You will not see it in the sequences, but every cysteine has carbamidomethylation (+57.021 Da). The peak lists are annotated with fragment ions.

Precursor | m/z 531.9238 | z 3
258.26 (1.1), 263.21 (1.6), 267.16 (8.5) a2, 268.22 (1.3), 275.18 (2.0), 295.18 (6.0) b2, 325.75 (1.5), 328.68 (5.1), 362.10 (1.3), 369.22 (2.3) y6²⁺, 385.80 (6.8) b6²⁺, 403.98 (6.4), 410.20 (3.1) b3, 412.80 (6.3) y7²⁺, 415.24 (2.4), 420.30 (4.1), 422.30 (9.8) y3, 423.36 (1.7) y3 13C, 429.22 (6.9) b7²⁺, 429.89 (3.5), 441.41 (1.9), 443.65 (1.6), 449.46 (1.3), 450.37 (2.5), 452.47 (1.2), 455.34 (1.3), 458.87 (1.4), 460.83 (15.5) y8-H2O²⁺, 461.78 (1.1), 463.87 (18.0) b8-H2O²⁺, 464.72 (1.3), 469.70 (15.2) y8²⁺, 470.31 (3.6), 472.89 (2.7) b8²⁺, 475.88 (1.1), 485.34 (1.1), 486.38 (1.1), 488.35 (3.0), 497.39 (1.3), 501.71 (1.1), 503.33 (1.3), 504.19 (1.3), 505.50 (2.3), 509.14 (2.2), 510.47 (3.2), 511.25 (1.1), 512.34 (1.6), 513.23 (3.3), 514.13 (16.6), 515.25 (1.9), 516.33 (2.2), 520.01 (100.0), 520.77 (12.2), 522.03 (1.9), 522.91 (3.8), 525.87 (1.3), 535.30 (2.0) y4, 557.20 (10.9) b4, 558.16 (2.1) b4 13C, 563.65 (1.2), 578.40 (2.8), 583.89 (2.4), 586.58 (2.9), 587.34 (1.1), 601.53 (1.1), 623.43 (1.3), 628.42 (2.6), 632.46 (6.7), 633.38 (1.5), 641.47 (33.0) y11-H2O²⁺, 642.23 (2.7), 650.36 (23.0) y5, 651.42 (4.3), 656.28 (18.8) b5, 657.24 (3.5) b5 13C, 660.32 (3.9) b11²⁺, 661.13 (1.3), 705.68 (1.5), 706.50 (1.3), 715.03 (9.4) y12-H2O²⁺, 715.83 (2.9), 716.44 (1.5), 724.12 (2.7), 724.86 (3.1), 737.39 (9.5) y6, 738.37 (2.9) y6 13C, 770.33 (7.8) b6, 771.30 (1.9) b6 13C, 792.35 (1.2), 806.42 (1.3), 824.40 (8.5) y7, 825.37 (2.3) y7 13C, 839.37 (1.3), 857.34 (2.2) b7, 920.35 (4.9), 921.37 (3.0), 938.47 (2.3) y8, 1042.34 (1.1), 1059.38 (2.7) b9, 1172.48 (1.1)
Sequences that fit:
#1 FFDFVNSSDLFQK (99%)
Modified residues: none; Monoisotopic mass: 1592.7511 Da; Error: -1.0 ppm; Matched intensity: 48%; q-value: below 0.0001; Precursor neutral mass: 1592.750 Da

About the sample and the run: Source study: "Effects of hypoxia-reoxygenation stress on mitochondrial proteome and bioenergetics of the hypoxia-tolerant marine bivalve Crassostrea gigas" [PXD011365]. Sample: Magallana gigas. The peptides result from digestion with trypsin. MS2 resolution: low (0.5 m/z tolerance).